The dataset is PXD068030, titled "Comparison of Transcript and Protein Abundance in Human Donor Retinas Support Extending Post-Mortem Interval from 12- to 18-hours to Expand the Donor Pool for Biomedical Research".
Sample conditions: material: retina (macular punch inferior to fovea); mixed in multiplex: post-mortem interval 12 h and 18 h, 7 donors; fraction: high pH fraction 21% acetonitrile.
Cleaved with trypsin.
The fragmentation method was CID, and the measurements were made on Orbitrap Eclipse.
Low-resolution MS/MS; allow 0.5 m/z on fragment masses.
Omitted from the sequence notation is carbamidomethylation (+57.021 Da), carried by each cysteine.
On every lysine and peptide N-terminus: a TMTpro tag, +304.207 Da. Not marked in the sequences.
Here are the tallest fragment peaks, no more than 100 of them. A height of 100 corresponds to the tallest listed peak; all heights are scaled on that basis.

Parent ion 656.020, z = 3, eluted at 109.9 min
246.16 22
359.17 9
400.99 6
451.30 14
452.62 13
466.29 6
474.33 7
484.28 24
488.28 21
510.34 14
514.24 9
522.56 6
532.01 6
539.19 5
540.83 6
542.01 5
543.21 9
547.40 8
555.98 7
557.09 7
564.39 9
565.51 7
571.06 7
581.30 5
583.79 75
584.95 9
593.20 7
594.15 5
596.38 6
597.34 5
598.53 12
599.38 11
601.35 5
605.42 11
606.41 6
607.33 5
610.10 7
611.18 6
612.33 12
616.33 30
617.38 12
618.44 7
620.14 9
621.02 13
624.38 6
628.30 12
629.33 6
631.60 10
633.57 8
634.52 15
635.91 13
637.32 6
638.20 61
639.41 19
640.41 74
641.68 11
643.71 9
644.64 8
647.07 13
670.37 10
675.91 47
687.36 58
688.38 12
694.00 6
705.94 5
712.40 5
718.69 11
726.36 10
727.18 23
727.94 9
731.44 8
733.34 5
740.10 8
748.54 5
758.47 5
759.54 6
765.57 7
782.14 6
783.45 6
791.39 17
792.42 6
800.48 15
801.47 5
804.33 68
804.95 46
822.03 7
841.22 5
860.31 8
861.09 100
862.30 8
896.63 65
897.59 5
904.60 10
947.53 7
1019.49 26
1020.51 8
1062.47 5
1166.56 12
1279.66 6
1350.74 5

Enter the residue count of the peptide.
14 residues in total.

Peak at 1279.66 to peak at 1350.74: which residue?
With a residue mass of 71.04, alanine (A) matches the gap of 71.08.

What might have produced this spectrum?
LEDEIDFLAQELAR, secure

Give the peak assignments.
246.16  y2
359.17  y3
474.33  y8^2
488.28  y4
532.01  y9^2
547.40  b2
583.79  b7^2
616.33  y5
617.38  y5+i
640.41  b8^2
670.37  y6-17
675.91  b9^2
687.36  y6
688.38  y6+i
740.10  b10^2
783.45  y7-17
791.39  b4
792.42  b4+i
800.48  y7
801.47  y7+i
804.33  b11^2
861.09  b12^2
896.63  b13^2
904.60  b5
947.53  y8
1019.49  b6
1020.51  b6+i
1062.47  y9
1166.56  b7
1279.66  b8
1350.74  b9

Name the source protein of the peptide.
Neural proliferation differentiation and control protein 1 (NPDC1, Q9NQX5), residues 95 to 108.

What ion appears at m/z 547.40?
The peak at m/z 547.40 belongs to b2, i.e. the first 2 residues (LE), charge 1+.

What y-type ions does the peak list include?
y2, y3, y4, y5, y6, y7, y8 and y9.

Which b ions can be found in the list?
b2, b4, b5, b6, b7, b8, b9, b10, b11, b12 and b13.